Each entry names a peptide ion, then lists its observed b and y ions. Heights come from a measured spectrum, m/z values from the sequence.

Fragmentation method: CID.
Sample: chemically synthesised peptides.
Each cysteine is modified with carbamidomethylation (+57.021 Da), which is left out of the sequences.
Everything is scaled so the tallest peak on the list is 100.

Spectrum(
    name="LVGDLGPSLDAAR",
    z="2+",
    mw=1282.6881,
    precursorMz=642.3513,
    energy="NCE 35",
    mz=[786.410, 729.389, 1071.543, 899.495, 555.314, 498.292, 536.275, 385.208, 432.220, 585.809, 545.304, 213.160, 967.509, 317.193, 450.251, 1014.521, 852.483, 1109.584, 365.198, 270.181, 739.398, 393.709, 1038.547, 507.764, 246.156, 652.366, 1170.611],
    y=[100, 63, 43, 25, 23, 23, 17, 12, 9, 8, 7, 6, 5, 4, 4, 4, 3, 2, 2, 2, 1, 1, 1, 1, 1, 1, 1],
    ann=["y8", "y7", "y11", "y9", "b6", "b5", "y11(2+)", "b4", "y4", "y12(2+)", "y5", "b2", "b10", "y3", "y9(2+)", "y10", "b9", "b12", "y7(2+)", "b3", "b8", "y8(2+)", "b11", "y10(2+)", "y2", "b7", "y12"]
)

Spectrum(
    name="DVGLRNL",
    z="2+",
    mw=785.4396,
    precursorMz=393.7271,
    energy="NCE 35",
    mz=[572.352, 215.103, 385.208, 336.214, 402.246, 515.330, 272.124, 655.352, 328.180, 541.309, 132.102, 246.145, 286.679, 671.420, 271.158, 258.169],
    y=[100, 24, 20, 16, 15, 9, 7, 6, 5, 3, 3, 2, 1, 1, 1, 1],
    ann=["y5", "b2", "b4", "y6(2+)", "y3", "y4", "b3", "b6", "b6(2+)", "b5", "y1", "y2", "y5(2+)", "y6", "b5(2+)", "y4(2+)"]
)

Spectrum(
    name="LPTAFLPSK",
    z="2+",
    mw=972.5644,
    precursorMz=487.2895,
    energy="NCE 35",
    mz=[430.747, 763.435, 591.350, 444.282, 662.387, 331.198, 211.144, 860.488, 643.381, 382.221, 383.229, 312.192, 530.297, 827.466, 234.145, 740.434, 147.113, 296.179],
    y=[100, 43, 24, 20, 15, 14, 12, 9, 7, 7, 5, 5, 4, 2, 1, 1, 1, 1],
    ann=["y8(2+)", "y7", "y5", "y4", "y6", "y3", "b2", "y8", "b6", "y7(2+)", "b4", "b3", "b5", "b8", "y2", "b7", "y1", "y5(2+)"]
)

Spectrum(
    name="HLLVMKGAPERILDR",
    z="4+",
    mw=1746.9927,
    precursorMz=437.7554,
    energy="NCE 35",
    mz=[463.303, 577.836, 594.343, 336.711, 251.150, 175.119, 385.560, 364.234, 643.356, 300.175, 462.262, 692.890, 516.314, 403.230, 260.491, 425.752, 390.233, 673.392, 429.240, 401.233, 722.438, 290.146, 361.723, 672.415, 474.278, 359.536, 850.497, 449.264, 749.432, 258.661, 342.861, 241.484, 284.170, 232.155, 779.460, 297.675, 202.119, 729.934, 898.510, 787.448, 1026.569, 182.621, 801.458, 805.974],
    y=[100, 93, 78, 56, 50, 46, 34, 30, 27, 22, 21, 20, 15, 14, 11, 11, 8, 8, 8, 6, 5, 4, 3, 3, 3, 2, 2, 1, 1, 1, 1, 1, 1, 1, 1, 1, 1, 1, 1, 1, 1, 1, 1, 1],
    ann=["b4", "y10(2+)", "b5", "y5(2+)", "b2", "y1", "y10(3+)", "b3", "y11(2+)", "y7(3+)", "y12(3+)", "y12(2+)", "y4", "y3", "b7(3+)", "b8(2+)", "b7(2+)", "b12(2+)", "y11(3+)", "y6(2+)", "b6", "y2", "b6(2+)", "y5", "b9(2+)", "b10(3+)", "b8", "b12(3+)", "y13(2+)", "y4(2+)", "y9(3+)", "b6(3+)", "b8(3+)", "b4(2+)", "b7", "b5(2+)", "y3(2+)", "b13(2+)", "y7", "b14(2+)", "y9", "b3(2+)", "y6", "y14(2+)"]
)

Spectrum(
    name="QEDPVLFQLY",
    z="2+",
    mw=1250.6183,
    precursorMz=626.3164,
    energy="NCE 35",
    mz=[829.409, 682.341, 570.292, 423.224, 957.468, 683.376, 569.257, 295.165, 1070.552, 182.081, 879.497, 373.135, 470.188, 994.524, 782.445, 258.108],
    y=[100, 87, 69, 53, 47, 39, 24, 20, 19, 10, 5, 5, 5, 4, 3, 1],
    ann=["b7", "b6", "y4", "y3", "b8", "y5", "b5", "y2", "b9", "y1", "y7", "b3", "b4", "y8", "y6", "b2"]
)

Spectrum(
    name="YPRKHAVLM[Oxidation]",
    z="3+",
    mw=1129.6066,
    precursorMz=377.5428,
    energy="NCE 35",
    mz=[483.288, 484.279, 166.053, 426.746, 279.137, 545.319, 273.163, 341.693, 435.753, 449.243, 417.224, 261.123, 586.302, 293.655, 209.116, 753.415, 682.378, 714.397, 852.484],
    y=[100, 71, 23, 16, 8, 4, 3, 2, 2, 1, 1, 1, 1, 1, 1, 1, 1, 1, 1],
    ann=["b8(2+)", "y8(2+)", "y1", "b7(2+)", "y2", "b4", "b4(2+)", "b5(2+)", "y7(2+)", "y4", "b3", "b2", "y5", "y5(2+)", "b3(2+)", "b6", "b5", "y6", "b7"]
)

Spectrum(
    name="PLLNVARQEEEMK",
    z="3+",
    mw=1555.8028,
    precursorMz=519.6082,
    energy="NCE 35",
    mz=[673.840, 730.382, 617.298, 640.336, 278.153, 510.743, 211.144, 575.814, 560.277, 511.293, 537.340, 407.196, 475.224, 324.228, 382.742, 438.271, 536.238, 705.856, 608.377, 446.772, 793.340, 764.478, 1279.664, 892.536, 1021.579, 1020.478, 1150.621, 333.144, 949.441, 147.113, 1119.546],
    y=[100, 32, 17, 13, 8, 6, 5, 4, 4, 3, 2, 1, 1, 1, 1, 1, 1, 1, 1, 1, 1, 1, 1, 1, 1, 1, 1, 1, 1, 1, 1],
    ann=["y11(2+)", "y12(2+)", "y10(2+)", "b11(2+)", "y2", "y8(2+)", "b2", "b10(2+)", "y9(2+)", "b9(2+)", "b5", "y3", "y7(2+)", "b3", "b7(2+)", "b4", "y4", "b12(2+)", "b6", "b8(2+)", "y6", "b7", "b11", "b8", "b9", "y8", "b10", "y5(2+)", "y7", "y1", "y9"]
)

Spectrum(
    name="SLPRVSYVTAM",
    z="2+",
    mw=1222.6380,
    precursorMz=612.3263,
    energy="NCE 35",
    mz=[512.268, 584.275, 537.801, 1023.529, 902.509, 640.378, 553.346, 803.441, 1003.557, 322.143, 421.212, 502.282, 1074.594, 221.095, 671.307, 454.277, 770.375, 201.123, 451.758, 463.742, 402.224, 277.176, 926.476, 298.176],
    y=[100, 35, 25, 22, 21, 15, 13, 12, 11, 8, 8, 6, 5, 5, 4, 4, 3, 3, 2, 2, 1, 1, 1, 1],
    ann=["y9(2+)", "y5", "b10(2+)", "y9", "b8", "b6", "b5", "b7", "b9", "y3", "y4", "b9(2+)", "b10", "y2", "y6", "b4", "y7", "b2", "b8(2+)", "y8(2+)", "b7(2+)", "b5(2+)", "y8", "b3"]
)

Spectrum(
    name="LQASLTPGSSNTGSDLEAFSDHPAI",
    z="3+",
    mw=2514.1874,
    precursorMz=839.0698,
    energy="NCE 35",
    mz=[951.429, 786.378, 942.489, 986.458, 857.415, 1001.953, 787.360, 768.425, 1137.530, 1099.542, 639.310, 552.278, 614.351, 730.339, 1102.011, 679.815, 550.275, 513.303, 1192.554, 1108.509, 437.251, 874.392, 1358.622, 855.457, 1301.601, 1301.633, 1157.580, 300.192, 651.304, 1214.569, 1214.601, 1416.660, 320.158, 400.219, 242.150, 1056.532, 1459.670, 1201.559, 1157.035, 429.211, 1658.787],
    y=[100, 71, 59, 46, 37, 37, 32, 32, 30, 26, 23, 23, 23, 17, 11, 11, 10, 10, 10, 9, 6, 6, 5, 5, 5, 5, 5, 5, 3, 3, 3, 3, 3, 3, 3, 3, 2, 2, 2, 1, 1],
    ann=["y19(2+)", "y7", "b10", "y9", "y8", "y20(2+)", "y15(2+)", "b8", "y23(2+)", "y10", "y6", "y5", "b6", "y14(2+)", "y22(2+)", "y13(2+)", "y10(2+)", "b5", "b24(2+)", "b22(2+)", "y4", "y17(2+)", "y13", "b9", "y12", "b14", "b12", "y3", "y12(2+)", "y11", "b13", "b15", "y6(2+)", "b4", "b2", "b11", "y14", "y24(2+)", "b23(2+)", "y8(2+)", "b17"]
)

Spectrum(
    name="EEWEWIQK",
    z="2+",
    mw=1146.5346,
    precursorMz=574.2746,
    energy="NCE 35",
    mz=[445.172, 445.232, 388.255, 703.377, 889.457, 275.171, 1001.436, 259.092, 873.378, 760.294, 574.214, 574.335, 1018.499, 352.192],
    y=[100, 100, 88, 77, 62, 59, 15, 15, 9, 5, 1, 1, 1, 1],
    ann=["b3", "y6(2+)", "y3", "y5", "y6", "y2", "b7", "b2", "b6", "b5", "b4", "y4", "y7", "y5(2+)"]
)

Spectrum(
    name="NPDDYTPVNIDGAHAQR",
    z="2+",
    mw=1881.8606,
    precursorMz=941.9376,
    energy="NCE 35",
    mz=[1177.607, 639.332, 836.390, 1278.655, 754.359, 778.876, 706.268, 981.486, 884.916, 1244.543, 867.443, 1441.718, 589.307, 902.389, 1556.745, 1708.756, 511.274, 1129.516, 721.363, 605.220, 442.157, 1509.661, 1580.698, 1080.554, 374.215, 1372.602, 1016.432, 803.321, 582.311, 491.247, 755.334, 303.178, 1671.772, 327.130, 1301.564, 854.882],
    y=[100, 35, 27, 23, 19, 18, 18, 18, 18, 12, 9, 8, 8, 7, 7, 7, 6, 6, 5, 5, 4, 4, 3, 3, 3, 2, 2, 2, 2, 1, 1, 1, 1, 1, 1, 1],
    ann=["y11", "y6", "y15(2+)", "y12", "y7", "y14(2+)", "b6", "y9", "y16(2+)", "b11", "y8", "y13", "y11(2+)", "b8", "y14", "b16", "y4", "b10", "y13(2+)", "b5", "b4", "b14", "b15", "y10", "y3", "b13", "b9", "b7", "y5", "y9(2+)", "b14(2+)", "y2", "y15", "b3", "b12", "b16(2+)"]
)

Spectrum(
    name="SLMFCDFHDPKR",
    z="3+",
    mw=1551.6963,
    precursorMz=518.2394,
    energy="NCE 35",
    mz=[676.797, 611.277, 201.123, 537.743, 400.214, 400.267, 332.164, 1153.444, 577.226, 457.728, 479.232, 303.214, 175.119, 639.263, 733.339, 799.421, 326.680, 258.150, 754.290, 652.353, 914.448, 901.358, 1038.417, 1250.497, 625.752],
    y=[100, 57, 15, 12, 11, 11, 3, 3, 3, 2, 1, 1, 1, 1, 1, 1, 1, 1, 1, 1, 1, 1, 1, 1, 1],
    ann=["y10(2+)", "y9(2+)", "b2", "y8(2+)", "y6(2+)", "y3", "b3", "b9", "b9(2+)", "y7(2+)", "b4", "y2", "y1", "b5", "y11(2+)", "y6", "y5(2+)", "y4(2+)", "b6", "y5", "y7", "b7", "b8", "b10", "b10(2+)"]
)

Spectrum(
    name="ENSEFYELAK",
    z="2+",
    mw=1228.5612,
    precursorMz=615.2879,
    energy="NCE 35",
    mz=[770.299, 770.408, 623.340, 460.167, 460.277, 607.236, 986.483, 331.125, 331.234, 218.150, 899.342, 899.451, 493.745, 1083.463, 244.093, 1012.426, 312.174, 450.229, 1100.526],
    y=[100, 100, 95, 65, 65, 52, 31, 29, 29, 23, 20, 20, 15, 6, 4, 3, 3, 2, 1],
    ann=["b6", "y6", "y5", "b4", "y4", "b5", "y8", "b3", "y3", "y2", "b7", "y7", "y8(2+)", "b9", "b2", "b8", "y5(2+)", "y7(2+)", "y9"]
)